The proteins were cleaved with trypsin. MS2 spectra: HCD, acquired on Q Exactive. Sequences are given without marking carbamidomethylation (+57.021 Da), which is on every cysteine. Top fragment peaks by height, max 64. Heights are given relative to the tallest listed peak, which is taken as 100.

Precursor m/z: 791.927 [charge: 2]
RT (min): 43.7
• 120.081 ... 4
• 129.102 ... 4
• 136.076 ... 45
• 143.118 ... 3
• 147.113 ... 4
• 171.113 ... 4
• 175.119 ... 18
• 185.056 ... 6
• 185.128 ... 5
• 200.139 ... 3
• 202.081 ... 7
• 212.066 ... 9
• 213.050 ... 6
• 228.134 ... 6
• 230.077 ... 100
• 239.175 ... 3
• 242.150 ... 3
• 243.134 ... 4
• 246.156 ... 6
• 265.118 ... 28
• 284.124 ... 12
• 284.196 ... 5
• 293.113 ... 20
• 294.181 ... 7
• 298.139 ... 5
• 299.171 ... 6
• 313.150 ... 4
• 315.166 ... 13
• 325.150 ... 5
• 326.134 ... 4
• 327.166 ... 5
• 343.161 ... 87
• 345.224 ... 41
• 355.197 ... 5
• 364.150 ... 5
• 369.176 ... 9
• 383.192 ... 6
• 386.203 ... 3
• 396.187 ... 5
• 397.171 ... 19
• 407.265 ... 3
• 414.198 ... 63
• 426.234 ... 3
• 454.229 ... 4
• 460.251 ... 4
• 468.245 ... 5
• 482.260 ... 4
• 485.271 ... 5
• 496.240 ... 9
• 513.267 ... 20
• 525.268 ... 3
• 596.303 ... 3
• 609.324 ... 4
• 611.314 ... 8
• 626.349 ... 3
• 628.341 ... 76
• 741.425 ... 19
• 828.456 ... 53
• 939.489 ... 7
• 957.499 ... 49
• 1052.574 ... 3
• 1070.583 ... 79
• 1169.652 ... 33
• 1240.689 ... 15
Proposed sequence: DNLAVLESLPADVAR
Reliability: secure
Mods: none
Formula: C68H115N19O24
Calculated mass: 1581.8362 Da
Share of listed intensity explained: 82%
Cleavages seen: 12 of 14
Precursor neutral mass: 1581.839 Da
Stretches of unproven order: D1-N2, P10-A11
Assignments:
• 120.081 ... 4 (?)
• 129.102 ... 4 (?)
• 136.076 ... 45 (?)
• 143.118 ... 3 (int(AV-CO))
• 147.113 ... 4 (?)
• 171.113 ... 4 (int(AV))
• 175.119 ... 18 (y1)
• 185.056 ... 6 (?)
• 185.128 ... 5 (int(LA))
• 200.139 ... 3 (int(NL-CO))
• 202.081 ... 7 (a2)
• 212.066 ... 9 (b2-H2O)
• 213.050 ... 6 (b2-NH3)
• 228.134 ... 6 (int(NL))
• 230.077 ... 100 (b2)
• 239.175 ... 3 (?)
• 242.150 ... 3 (?)
• 243.134 ... 4 (int(LE))
• 246.156 ... 6 (y2)
• 265.118 ... 28 (?)
• 284.124 ... 12 (int(PAD))
• 284.196 ... 5 (int(LAV))
• 293.113 ... 20 (?)
• 294.181 ... 7 (?)
• 298.139 ... 5 (?)
• 299.171 ... 6 (int(NLA))
• 313.150 ... 4 (?)
• 315.166 ... 13 (a3)
• 325.150 ... 5 (b3-H2O)
• 326.134 ... 4 (b3-NH3)
• 327.166 ... 5 (?)
• 343.161 ... 87 (b3)
• 345.224 ... 41 (y3)
• 355.197 ... 5 (?)
• 364.150 ... 5 (?)
• 369.176 ... 9 (?)
• 383.192 ... 6 (int(PADV))
• 386.203 ... 3 (a4)
• 396.187 ... 5 (b4-H2O)
• 397.171 ... 19 (b4-NH3)
• 407.265 ... 3 (?)
• 414.198 ... 63 (b4)
• 426.234 ... 3 (?)
• 454.229 ... 4 (int(PADVA))
• 460.251 ... 4 (y4)
• 468.245 ... 5 (?)
• 482.260 ... 4 (?)
• 485.271 ... 5 (a5)
• 496.240 ... 9 (b5-NH3)
• 513.267 ... 20 (b5)
• 525.268 ... 3 (?)
• 596.303 ... 3 (?)
• 609.324 ... 4 (b6-NH3)
• 611.314 ... 8 (y6-NH3)
• 626.349 ... 3 (b6)
• 628.341 ... 76 (y6)
• 741.425 ... 19 (y7)
• 828.456 ... 53 (y8)
• 939.489 ... 7 (y9-H2O)
• 957.499 ... 49 (y9)
• 1052.574 ... 3 (?)
• 1070.583 ... 79 (y10)
• 1169.652 ... 33 (y11)
• 1240.689 ... 15 (y12)